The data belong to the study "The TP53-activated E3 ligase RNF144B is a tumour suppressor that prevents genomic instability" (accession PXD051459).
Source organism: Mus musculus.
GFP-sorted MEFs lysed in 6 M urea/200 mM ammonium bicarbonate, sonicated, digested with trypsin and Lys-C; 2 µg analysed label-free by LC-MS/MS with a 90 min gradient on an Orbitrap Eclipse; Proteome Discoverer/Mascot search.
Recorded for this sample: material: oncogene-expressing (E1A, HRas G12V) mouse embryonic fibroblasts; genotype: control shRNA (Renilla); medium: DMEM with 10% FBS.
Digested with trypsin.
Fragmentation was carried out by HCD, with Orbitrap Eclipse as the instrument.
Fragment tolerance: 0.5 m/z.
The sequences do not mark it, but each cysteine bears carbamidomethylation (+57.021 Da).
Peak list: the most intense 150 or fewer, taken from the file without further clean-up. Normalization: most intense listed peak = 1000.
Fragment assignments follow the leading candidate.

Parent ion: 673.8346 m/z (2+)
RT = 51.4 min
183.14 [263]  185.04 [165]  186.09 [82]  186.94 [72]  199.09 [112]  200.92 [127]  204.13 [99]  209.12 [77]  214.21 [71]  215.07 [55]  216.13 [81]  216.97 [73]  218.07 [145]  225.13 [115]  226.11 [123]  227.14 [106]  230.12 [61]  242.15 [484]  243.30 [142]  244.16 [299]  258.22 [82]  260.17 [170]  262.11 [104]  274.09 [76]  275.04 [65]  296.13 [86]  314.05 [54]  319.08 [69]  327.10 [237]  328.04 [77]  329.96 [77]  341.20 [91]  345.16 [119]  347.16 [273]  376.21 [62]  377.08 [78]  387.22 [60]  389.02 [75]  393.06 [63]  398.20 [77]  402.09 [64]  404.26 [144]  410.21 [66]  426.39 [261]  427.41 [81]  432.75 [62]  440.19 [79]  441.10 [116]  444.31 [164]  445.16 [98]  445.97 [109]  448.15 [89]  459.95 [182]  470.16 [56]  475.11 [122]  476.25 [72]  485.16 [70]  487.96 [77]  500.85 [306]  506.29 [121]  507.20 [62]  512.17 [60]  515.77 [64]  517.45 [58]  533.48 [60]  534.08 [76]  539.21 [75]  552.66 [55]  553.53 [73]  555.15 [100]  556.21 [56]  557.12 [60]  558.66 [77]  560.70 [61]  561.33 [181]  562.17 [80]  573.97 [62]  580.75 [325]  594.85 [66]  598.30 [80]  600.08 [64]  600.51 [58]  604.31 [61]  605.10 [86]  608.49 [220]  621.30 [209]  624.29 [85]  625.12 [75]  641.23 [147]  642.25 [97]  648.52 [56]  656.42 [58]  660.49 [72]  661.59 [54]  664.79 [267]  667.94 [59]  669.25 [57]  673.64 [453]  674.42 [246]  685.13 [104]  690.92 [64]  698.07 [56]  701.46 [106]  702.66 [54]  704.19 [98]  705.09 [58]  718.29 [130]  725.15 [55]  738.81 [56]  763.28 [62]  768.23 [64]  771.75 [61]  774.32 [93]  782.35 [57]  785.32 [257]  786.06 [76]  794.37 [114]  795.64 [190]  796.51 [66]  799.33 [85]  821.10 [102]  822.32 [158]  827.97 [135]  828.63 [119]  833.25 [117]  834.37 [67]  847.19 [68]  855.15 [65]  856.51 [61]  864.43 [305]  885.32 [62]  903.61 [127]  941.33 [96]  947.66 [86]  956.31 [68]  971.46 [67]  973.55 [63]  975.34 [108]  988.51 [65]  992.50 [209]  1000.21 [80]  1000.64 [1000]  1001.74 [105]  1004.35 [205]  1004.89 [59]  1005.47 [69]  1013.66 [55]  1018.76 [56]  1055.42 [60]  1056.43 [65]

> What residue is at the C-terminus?
Lysine, i.e. K.

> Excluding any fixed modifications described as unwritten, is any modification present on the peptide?
No modifications to list.

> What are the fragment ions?
260.17 is y2 | 561.33 is y5 | 660.49 is y6 | 774.32 is y7 | 903.61 is y8 | 1000.64 is y9 | 500.85 is y9(2+) | 580.75 is y10(2+) | 444.31 is b4 | 242.15 is y2-18 | 555.15 is b5-18 | 669.25 is b6-18 | 768.23 is b7-18 | 319.08 is a3 | 347.16 is b3 or y3 | 664.79 is prec-18(2+) | 562.17 is y5 13C | 1001.74 is y9 13C

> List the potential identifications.
1) ADCPENVTLSLK: very high, 99%

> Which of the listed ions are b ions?
b4.

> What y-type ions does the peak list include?
y2, y5, y6, y7, y8, y9 and y10.

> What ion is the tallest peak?
Ion y9 is the peak at m/z 1000.64: the last 9 residues (PENVTLSLK), charge 1+.